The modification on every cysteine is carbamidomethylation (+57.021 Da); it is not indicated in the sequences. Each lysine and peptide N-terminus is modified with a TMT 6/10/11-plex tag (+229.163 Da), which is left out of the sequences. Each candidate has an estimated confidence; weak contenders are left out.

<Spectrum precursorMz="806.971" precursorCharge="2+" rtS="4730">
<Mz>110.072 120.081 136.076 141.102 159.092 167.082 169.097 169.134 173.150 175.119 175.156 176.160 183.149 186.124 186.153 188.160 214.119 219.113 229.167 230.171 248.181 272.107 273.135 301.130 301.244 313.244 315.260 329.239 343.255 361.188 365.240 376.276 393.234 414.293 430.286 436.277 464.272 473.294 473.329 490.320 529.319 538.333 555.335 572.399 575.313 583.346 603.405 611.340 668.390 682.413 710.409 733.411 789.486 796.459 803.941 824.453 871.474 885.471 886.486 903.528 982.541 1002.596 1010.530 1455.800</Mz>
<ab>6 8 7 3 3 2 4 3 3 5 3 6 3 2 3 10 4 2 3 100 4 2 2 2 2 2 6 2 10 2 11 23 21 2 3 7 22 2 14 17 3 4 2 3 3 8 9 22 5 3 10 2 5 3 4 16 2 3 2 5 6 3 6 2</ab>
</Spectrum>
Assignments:
| m/z | ion |
|---|---|
| 230.171 | tag ion |
| 376.276 | y1 |
| 611.340 | b3 |
| 464.272 | b2 |
| 393.234 | b1 |
| 490.320 | y2 |
| 824.453 | b5 |
| 365.240 | a1 |
| 710.409 | b4 |
| 603.405 | y3 |
| 120.081 | F immonium |
| 583.346 | a3 |
| 436.277 | a2 |
| 136.076 | Y immonium |
| 982.541 | a6 |
| 1010.530 | b6 |
| 789.486 | y4 |
| 903.528 | y5 |
| 214.119 | VN internal |
| 159.092 | W immonium |
| 1002.596 | y6 |
| 796.459 | a5 |
| 682.413 | a4 |
| 473.294 | y2-NH3 |
| 361.188 | FVN internal |
| 273.135 | NW-CO internal |
| 301.130 | NW internal |
| 219.113 | AF internal |
| 186.124 | VN-CO internal |
Candidate: YAFVNWINK
Posterior probability: 99%
Also possible: nothing close
Modified residues: only the fixed ones | Measured neutral mass: 1611.927 Da | Stretches of unproven order: none

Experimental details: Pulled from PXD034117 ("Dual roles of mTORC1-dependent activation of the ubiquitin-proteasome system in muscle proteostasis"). The sample was taken from Mus musculus. Digestion was done with trypsin. Data acquired on Q Exactive HF.